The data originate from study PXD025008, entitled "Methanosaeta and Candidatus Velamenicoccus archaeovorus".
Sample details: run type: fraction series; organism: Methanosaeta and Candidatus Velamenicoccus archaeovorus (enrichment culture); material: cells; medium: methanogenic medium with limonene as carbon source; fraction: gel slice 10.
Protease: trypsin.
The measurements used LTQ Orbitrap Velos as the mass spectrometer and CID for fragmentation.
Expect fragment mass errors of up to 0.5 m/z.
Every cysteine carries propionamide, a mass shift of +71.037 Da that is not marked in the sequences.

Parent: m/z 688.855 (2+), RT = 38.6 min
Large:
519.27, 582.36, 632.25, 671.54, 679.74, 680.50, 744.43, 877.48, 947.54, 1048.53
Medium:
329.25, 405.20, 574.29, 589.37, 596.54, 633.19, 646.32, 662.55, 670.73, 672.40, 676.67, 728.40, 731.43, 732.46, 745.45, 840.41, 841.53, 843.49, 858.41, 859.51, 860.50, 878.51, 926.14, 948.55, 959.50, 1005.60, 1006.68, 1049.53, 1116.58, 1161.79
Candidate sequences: {"TNLTSEVINETR": 0.99}
Calculated monoisotopic mass: 1375.6943 Da
Matched intensity: 47%
Precursor neutral mass: 1375.695 Da
Peaks accounted for:
| m/z | ion |
|---|---|
| 405.20 | y3 |
| 519.27 | y4 |
| 632.25 | y5 |
| 731.43 | y6 |
| 860.50 | y7 |
| 947.54 | y8 |
| 1048.53 | y9 |
| 329.25 | b3 |
| 646.32 | b6 |
| 858.41 | b8 |
| 728.40 | b7-NH3 |
| 840.41 | b8-H2O |
| 841.53 | b8-NH3 |
| 679.74 | p-H2O 2+ |
| 633.19 | y5 iso1 |
| 732.46 | y6 iso1 |
| 859.51 | b8 iso1 |
| 948.55 | y8 iso1 |
| 1049.53 | y9 iso1 |